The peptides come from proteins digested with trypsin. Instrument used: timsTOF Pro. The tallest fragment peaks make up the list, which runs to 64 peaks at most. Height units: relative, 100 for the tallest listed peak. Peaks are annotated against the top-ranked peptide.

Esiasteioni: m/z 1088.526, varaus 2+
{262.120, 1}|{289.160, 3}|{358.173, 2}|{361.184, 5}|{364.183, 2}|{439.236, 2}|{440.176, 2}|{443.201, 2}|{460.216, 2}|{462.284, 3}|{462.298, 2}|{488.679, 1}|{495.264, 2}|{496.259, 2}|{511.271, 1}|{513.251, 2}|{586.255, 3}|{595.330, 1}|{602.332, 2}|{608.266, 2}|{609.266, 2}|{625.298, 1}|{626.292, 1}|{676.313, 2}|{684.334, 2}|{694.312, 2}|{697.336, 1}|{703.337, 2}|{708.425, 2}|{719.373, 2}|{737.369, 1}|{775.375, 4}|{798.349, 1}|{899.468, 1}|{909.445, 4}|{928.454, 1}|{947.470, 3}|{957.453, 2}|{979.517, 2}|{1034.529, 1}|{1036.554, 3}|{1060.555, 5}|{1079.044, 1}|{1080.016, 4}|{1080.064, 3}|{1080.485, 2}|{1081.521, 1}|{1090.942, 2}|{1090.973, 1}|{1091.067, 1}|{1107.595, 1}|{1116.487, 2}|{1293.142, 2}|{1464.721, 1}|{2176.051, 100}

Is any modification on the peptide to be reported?
Nope.

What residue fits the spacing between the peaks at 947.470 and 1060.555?
The two peaks differ by 113.085; this matches leucine or isoleucine (L/I), residue mass 113.084.

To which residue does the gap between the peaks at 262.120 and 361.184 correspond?
Peak-to-peak difference 99.064; matches valine (V), residue mass 99.068.

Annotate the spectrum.
262.120 [b(2)], 289.160 [y(2)], 361.184 [b(3)], 513.251 [y(4)], 608.266 [b(5)-NH3], 625.298 [b(5)], 694.312 [b(6)-H2O], 775.375 [y(6)], 947.470 [y(8)], 1060.555 [y(9)], 1080.016 [p-NH3 2+], 1116.487 [b(9)], 1464.721 [y(12)], 2176.051 [p]

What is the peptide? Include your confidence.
{"NFVYTSFQELATYVSHNR": "firm, 98%"}

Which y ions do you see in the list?
y2, y4, y6, y8, y9 and y12.

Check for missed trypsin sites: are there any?
Missed cleavages: none.